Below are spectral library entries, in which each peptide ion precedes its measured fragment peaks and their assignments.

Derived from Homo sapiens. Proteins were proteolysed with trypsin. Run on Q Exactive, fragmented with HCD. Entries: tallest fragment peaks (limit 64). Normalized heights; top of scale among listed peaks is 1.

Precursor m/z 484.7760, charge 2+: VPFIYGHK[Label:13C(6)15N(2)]
(110.07,0.311) [imm. H]
(120.08,0.260) [imm. F]
(127.09,0.055)
(129.10,0.114)
(130.07,0.132)
(132.08,0.092)
(136.08,0.163) [imm. Y]
(137.10,0.113)
(137.12,0.216) [y1-H2O]
(155.13,0.157) [y1]
(157.10,0.106)
(159.09,0.376)
(169.13,0.189) [a2]
(170.06,0.122)
(181.14,0.092)
(185.09,0.050)
(186.13,0.170)
(187.09,0.113)
(195.09,0.055)
(197.13,0.117) [b2]
(199.18,0.055)
(209.10,0.130)
(213.14,0.111)
(217.13,0.381)
(219.11,0.091)
(224.10,0.070)
(226.12,0.155)
(232.14,0.075)
(233.16,0.056)
(241.13,0.270)
(245.13,0.310)
(258.16,0.642)
(269.13,0.075)
(274.18,0.077) [y2-H2O]
(286.16,0.152)
(292.19,0.100) [y2]
(349.21,0.125) [y3]
(380.24,0.310)
(383.17,0.059)
(426.24,0.105)
(435.24,0.529) [y7(2+)]
(438.21,0.055)
(441.72,0.059)
(463.27,0.147)
(476.24,0.099)
(494.26,0.078)
(496.20,0.070)
(512.27,0.316) [y4]
(514.21,0.091)
(520.29,0.324)
(521.29,0.063)
(607.36,0.169)
(625.36,0.435) [y5]
(638.32,0.060)
(670.30,0.111)
(683.36,1.000)
(733.36,0.050)
(742.42,0.059)
(754.41,0.082)
(763.46,0.122)
(772.42,0.491) [y6]
(782.43,0.169)
(785.38,0.084)
(869.48,0.173) [y7]
Match probability: 0.99

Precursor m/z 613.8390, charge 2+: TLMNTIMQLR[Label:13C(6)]
(101.07,0.115) [imm. Q]
(104.05,0.182) [imm. M]
(110.07,0.054)
(117.10,0.096)
(120.08,0.276)
(129.10,0.049)
(130.09,0.034)
(136.08,0.166)
(137.12,0.053)
(143.12,0.046)
(147.11,0.055)
(159.09,0.100)
(159.11,0.047)
(167.02,0.061)
(169.10,0.037)
(169.13,0.048)
(173.13,0.044)
(176.11,0.073)
(181.14,0.171) [y1]
(183.15,0.036)
(187.13,0.042)
(187.14,1.000) [a2]
(197.13,0.043) [b2-H2O]
(199.18,0.063)
(200.14,0.042)
(201.12,0.075)
(211.11,0.056)
(211.14,0.045)
(215.14,0.390) [b2]
(216.10,0.048) [NT internal]
(217.14,0.033)
(221.13,0.038)
(227.17,0.042)
(228.13,0.274)
(235.11,0.037)
(246.09,0.063) [MN internal]
(294.23,0.048) [y2]
(329.13,0.042) [MNT-H2O internal]
(341.22,0.054)
(347.14,0.037) [MNT internal]
(357.25,0.118)
(422.28,0.049) [y3]
(442.21,0.042) [b4-H2O]
(443.25,0.033)
(471.29,0.058)
(553.32,0.264) [y4]
(657.37,0.038)
(666.41,0.179) [y5]
(767.46,0.238) [y6]
(772.40,0.041)
(773.39,0.061)
(791.35,0.036)
(821.50,0.043)
(851.47,0.036)
(864.48,0.103)
(880.51,0.034)
(881.50,0.384) [y7]
(885.48,0.088)
(977.43,0.072)
(995.52,0.099) [y8-NH3]
(998.58,0.108)
(999.56,0.083)
(1012.54,0.537) [y8]
(1018.51,0.033)
Match probability: 0.99

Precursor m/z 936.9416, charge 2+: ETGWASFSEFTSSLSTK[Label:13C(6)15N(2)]
(101.07,0.208)
(110.07,0.185)
(120.08,0.403) [imm. F]
(130.07,0.189)
(136.08,0.366)
(137.12,0.142) [y1-H2O]
(155.13,0.177) [y1]
(159.09,1.000) [imm. W]
(181.14,0.131)
(183.15,0.143)
(187.09,0.147)
(195.08,0.285)
(203.10,0.118) [a2]
(213.09,0.199) [b2-H2O]
(216.11,0.218) [GW-CO internal]
(224.10,0.158)
(226.12,0.195)
(240.10,0.116)
(244.11,0.371) [GW internal]
(247.11,0.149)
(256.18,0.158) [y2]
(270.11,0.168) [b3-H2O]
(275.10,0.145)
(286.14,0.219)
(288.12,0.264) [b3]
(315.13,0.116)
(343.21,0.393) [y3]
(345.16,0.123) [TGW internal]
(357.18,0.137)
(389.15,0.197)
(403.16,0.125)
(416.19,0.140) [TGWA internal]
(428.19,0.880)
(447.16,0.180)
(456.19,0.668) [b4-H2O]
(474.20,0.146) [b4]
(498.20,0.120)
(516.21,0.266)
(527.22,0.232) [b5-H2O]
(543.32,0.177) [y5]
(545.24,0.217) [b5]
(569.26,0.147)
(630.35,0.260) [y6]
(731.40,0.277) [y7]
(878.48,0.441) [y8]
(924.48,0.141)
(970.52,0.214)
(1007.50,0.213) [y9]
(1023.55,0.129)
(1024.54,0.129)
(1071.56,0.329)
(1072.56,0.646)
(1094.55,0.640) [y10]
(1124.58,0.124)
(1128.60,0.151)
(1132.63,0.468)
(1133.11,0.798)
(1134.59,0.136)
(1160.66,0.176)
(1241.62,0.489) [y11]
(1258.64,0.280)
(1328.65,0.846) [y12]
(1399.68,0.699) [y13]
(1401.67,0.234)
Match probability: 0.99

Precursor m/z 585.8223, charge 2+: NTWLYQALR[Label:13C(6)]
(101.07,0.215) [imm. Q]
(104.05,0.319)
(110.07,0.591)
(120.08,0.374)
(127.09,0.117)
(129.07,0.157)
(130.07,0.082)
(136.08,0.772) [imm. Y]
(143.08,0.230)
(143.12,0.346)
(155.08,0.116)
(155.13,0.138)
(156.08,0.216)
(157.13,0.131)
(159.09,0.846) [imm. W]
(169.13,0.088)
(171.08,0.162)
(171.11,0.166)
(173.13,0.259)
(175.12,0.250)
(181.14,0.388) [y1]
(183.15,0.105)
(185.13,0.101)
(187.14,0.845)
(188.10,0.343) [a2]
(201.12,0.104)
(215.14,0.135)
(216.10,0.247) [b2]
(235.12,0.125)
(237.12,0.083)
(251.10,0.091)
(253.13,0.245)
(272.18,0.176)
(288.13,0.106)
(294.22,0.142) [y2]
(304.16,0.101)
(357.16,0.118)
(359.24,0.134)
(364.24,0.144)
(384.17,0.112) [b3-H2O]
(402.18,0.129) [b3]
(460.22,0.091)
(460.29,0.548)
(493.32,0.214) [y4]
(496.26,0.173)
(506.37,0.119)
(559.36,0.259)
(574.77,0.085)
(607.32,0.152)
(630.25,0.202)
(643.43,0.129)
(656.38,0.860) [y5]
(660.40,0.336)
(714.42,0.080)
(717.92,0.091)
(731.44,0.243)
(743.33,0.146)
(769.47,1.000) [y6]
(772.41,0.081)
(814.37,0.308)
(815.36,0.079)
(841.51,0.085)
(880.52,0.112)
(955.55,0.656) [y7]
Match probability: 0.99

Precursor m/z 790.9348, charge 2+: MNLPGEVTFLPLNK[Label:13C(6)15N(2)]
(104.05,0.261) [imm. M]
(110.07,0.032)
(120.08,0.090) [imm. F]
(136.08,0.079)
(137.12,0.054) [y1-H2O]
(143.12,0.022)
(155.08,0.070) [PG internal]
(155.13,0.036) [y1]
(159.09,0.045)
(171.11,0.022)
(183.15,0.043) [LP-CO internal]
(185.17,0.034)
(187.14,0.032)
(200.14,0.048) [NL-CO internal]
(201.07,0.092)
(211.14,0.038) [LP internal]
(213.16,0.026)
(218.10,0.052) [a2]
(228.14,0.024) [NL internal]
(229.06,0.110) [b2-NH3]
(234.13,0.034)
(246.09,1.000) [b2]
(252.14,0.034) [y2-NH3]
(261.16,0.026) [FL internal]
(269.17,0.095) [y2]
(284.12,0.172) [PGE internal]
(314.15,0.032)
(325.19,0.054) [NLP internal]
(342.15,0.025) [b3-NH3]
(355.20,0.048)
(359.18,0.140) [b3]
(383.19,0.149) [PGEV internal]
(461.29,0.026) [y8-H2O(2+)]
(462.28,0.038) [y4-NH3]
(466.23,0.054)
(478.31,0.047)
(479.31,0.575) [y4]
(484.24,0.057) [PGEVT internal]
(575.36,0.022) [y5-NH3]
(592.39,0.114) [y5]
(603.33,0.033) [y11-NH3(2+)]
(611.85,0.190) [y11(2+)]
(613.30,0.036)
(631.31,0.066) [PGEVTF internal]
(642.29,0.026) [b6]
(668.39,0.073) [y12(2+)]
(716.40,0.055)
(726.38,0.035)
(739.46,0.051) [y6]
(741.39,0.042)
(743.35,0.026)
(744.39,0.150)
(745.39,0.046)
(840.51,0.148) [y7]
(841.50,0.041)
(857.47,0.024)
(908.57,0.023)
(939.57,0.080) [y8]
(954.51,0.023)
(1068.60,0.047)
(1124.66,0.027)
(1125.65,0.107) [y10]
(1222.69,0.397) [y11]
(1336.78,0.025)
Match probability: 0.99